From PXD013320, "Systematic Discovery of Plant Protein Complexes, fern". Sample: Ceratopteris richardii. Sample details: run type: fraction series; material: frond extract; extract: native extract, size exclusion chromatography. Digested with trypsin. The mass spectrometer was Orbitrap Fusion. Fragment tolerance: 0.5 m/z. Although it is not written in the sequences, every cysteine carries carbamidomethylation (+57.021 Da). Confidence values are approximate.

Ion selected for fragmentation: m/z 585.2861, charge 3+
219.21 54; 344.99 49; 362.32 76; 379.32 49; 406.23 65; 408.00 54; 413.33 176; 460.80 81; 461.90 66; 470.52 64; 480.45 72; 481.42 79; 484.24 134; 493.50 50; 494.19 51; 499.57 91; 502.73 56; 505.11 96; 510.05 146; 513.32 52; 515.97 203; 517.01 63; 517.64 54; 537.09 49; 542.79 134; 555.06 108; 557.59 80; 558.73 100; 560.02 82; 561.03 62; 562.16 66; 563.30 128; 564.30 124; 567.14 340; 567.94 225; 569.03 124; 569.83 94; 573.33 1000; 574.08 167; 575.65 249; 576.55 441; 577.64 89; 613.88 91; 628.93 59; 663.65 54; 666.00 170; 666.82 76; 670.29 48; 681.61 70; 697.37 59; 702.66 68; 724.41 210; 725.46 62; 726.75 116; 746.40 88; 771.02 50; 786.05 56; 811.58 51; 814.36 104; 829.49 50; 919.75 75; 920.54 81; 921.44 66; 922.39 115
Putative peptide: QQGPVTLTDGSTYVCK
Assignment confidence: fairly high, 90%
Intensity explained: 23%
Backbone bonds with an ion: 7 of 15
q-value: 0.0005
Observed mass: 1752.836 Da
Peaks accounted for: y3 406.23, y5 670.29, y7 814.36, y9^2 515.97, b5 510.05, b8^2 413.33, b10^2 499.57, b11^2 542.79, y10-H2O^2 563.30, y11-H2O^2 613.88, b9-H2O 922.39, b13-H2O^2 666.00, b14^2 or b7 724.41